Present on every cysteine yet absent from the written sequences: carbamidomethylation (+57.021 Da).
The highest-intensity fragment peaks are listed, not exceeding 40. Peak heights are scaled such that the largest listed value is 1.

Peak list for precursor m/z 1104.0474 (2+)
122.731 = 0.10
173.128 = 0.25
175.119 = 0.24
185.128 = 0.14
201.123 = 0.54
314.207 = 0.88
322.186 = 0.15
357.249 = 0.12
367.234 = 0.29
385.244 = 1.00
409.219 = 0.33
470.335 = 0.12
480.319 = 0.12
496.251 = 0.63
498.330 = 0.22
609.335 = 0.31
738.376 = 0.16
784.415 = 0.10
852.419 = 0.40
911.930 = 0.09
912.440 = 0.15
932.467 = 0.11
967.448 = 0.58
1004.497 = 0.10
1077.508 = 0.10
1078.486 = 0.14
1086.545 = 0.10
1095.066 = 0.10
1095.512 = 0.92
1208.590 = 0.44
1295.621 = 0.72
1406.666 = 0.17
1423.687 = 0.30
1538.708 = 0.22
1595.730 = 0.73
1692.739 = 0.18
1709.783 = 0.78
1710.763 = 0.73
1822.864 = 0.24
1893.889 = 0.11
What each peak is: a2 173.128 | y1 175.119 | int. LA 185.128 | b2 201.123 | b3 314.207 | y2 322.186 | a4 357.249 | b4-H2O 367.234 | b4 385.244 | y3 409.219 | a5 470.335 | b5-H2O 480.319 | y4 496.251 | b5 498.330 | y5 609.335 | y6 738.376 | b8 784.415 | y7 852.419 | y16^2 911.930 | y8 967.448 | y9-NH3 1078.486 | y9 1095.512 | y10 1208.590 | y11 1295.621 | y12 1423.687 | y13 1538.708 | y14 1595.730 | y15-NH3 1692.739 | y15 1709.783 | y16 1822.864 | y17 1893.889
Assignment: SLLALNGDQSLQDNELSSFR
How sure: 99%
Explained intensity: 87%; Bond coverage: 18 of 19; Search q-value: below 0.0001; Observed mass: 2206.080 Da

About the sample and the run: Digestion of the proteins employed trypsin. Spectra were recorded on Orbitrap Exploris 480 using HCD fragmentation.